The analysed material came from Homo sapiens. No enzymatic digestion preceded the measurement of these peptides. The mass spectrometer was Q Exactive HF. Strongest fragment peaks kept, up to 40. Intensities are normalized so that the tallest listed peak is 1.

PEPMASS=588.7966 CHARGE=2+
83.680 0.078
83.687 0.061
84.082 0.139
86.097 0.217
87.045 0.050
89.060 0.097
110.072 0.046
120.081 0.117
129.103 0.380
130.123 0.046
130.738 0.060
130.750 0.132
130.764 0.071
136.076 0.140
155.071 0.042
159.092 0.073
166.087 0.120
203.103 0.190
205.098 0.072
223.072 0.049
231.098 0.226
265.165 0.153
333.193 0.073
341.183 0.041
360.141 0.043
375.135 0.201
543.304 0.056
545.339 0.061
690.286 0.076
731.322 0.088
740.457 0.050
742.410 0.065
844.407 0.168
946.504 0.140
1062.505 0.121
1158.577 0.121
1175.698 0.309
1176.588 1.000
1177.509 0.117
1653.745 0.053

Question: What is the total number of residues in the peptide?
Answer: It has 9 residues.

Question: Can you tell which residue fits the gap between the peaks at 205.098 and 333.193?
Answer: Measured gap 128.095 versus residue mass 128.095: a match to lysine (K).

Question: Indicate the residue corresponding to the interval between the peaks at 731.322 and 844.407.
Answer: Gap 113.085: leucine or isoleucine (L/I), residue mass 113.084.

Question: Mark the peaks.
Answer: immonium K-NH3 = 84.082; immonium L/I = 86.097; immonium W = 159.092; a2 = 203.103; y1 = 205.098; b2 = 231.098; y2 = 333.193; b3 = 360.141; b6 = 731.322; b7 = 844.407; y7 = 946.504; precursor = 1176.588

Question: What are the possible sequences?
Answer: TEEEKNIKW
Confidence: firm, 99%

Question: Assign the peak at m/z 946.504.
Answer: The peak at m/z 946.504 is y7: the last 7 residues (EEKNIKW), charge 1+.

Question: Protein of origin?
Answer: Elongation factor Tu, mitochondrial (TUFM, P49411), residues 446 to 454.

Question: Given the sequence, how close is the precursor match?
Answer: Taking 588.7984 as the calculated m/z, the error equals -3.1 ppm.

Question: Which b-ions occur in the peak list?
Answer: b2, b3, b6 and b7.